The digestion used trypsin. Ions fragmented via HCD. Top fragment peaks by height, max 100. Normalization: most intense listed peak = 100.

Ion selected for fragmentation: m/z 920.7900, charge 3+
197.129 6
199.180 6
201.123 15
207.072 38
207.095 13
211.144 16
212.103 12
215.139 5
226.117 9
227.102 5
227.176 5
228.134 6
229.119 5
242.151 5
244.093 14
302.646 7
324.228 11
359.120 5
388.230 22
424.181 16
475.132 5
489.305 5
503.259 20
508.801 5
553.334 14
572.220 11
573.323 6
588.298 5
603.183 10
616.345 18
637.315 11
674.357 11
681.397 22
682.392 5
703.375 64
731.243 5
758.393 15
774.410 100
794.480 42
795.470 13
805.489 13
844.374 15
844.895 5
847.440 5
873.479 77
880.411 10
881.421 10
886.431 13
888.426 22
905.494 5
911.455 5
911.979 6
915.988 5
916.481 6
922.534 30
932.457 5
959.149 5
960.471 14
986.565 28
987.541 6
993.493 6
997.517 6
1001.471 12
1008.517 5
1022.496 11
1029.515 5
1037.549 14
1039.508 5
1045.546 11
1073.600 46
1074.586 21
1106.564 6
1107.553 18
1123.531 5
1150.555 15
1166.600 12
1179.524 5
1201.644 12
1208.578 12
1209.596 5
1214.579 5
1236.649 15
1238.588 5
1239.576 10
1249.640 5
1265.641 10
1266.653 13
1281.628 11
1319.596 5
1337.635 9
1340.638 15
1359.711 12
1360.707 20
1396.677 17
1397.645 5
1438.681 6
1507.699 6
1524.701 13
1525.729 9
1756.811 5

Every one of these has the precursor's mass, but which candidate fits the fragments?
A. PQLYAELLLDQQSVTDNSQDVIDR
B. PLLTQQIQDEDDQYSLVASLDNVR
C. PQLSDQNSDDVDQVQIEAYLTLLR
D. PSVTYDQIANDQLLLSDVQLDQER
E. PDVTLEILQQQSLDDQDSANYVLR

Choice B, PLLTQQIQDEDDQYSLVASLDNVR.

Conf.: almost certain
Fragment assignments: 388.230 (y3) | 503.259 (y4) | 616.345 (y5) | 703.375 (y6) | 774.410 (y7) | 873.479 (y8) | 986.565 (y9) | 1073.600 (y10) | 1236.649 (y11) | 211.144 (b2) | 324.228 (b3) | 553.334 (b5) | 681.397 (b6) | 794.480 (b7) | 922.534 (b8) | 1037.549 (b9) | 1166.600 (b10) | 1281.628 (b11) | 1396.677 (b12) | 1524.701 (b13) | 674.357 (y12-NH3(2+)) | 905.494 (b8-NH3) | 1507.699 (b13-NH3) | 1756.811 (b15-H2O) | 197.129 (internal LT-H2O) | 199.180 (internal LL-CO) | 201.123 (internal SL) | 215.139 (internal LT) | 227.176 (internal LL) | 229.119 (internal LD) | 242.151 (internal QI) | 244.093 (internal QD) | 359.120 (internal DDQ) | 475.132 (internal DEDD)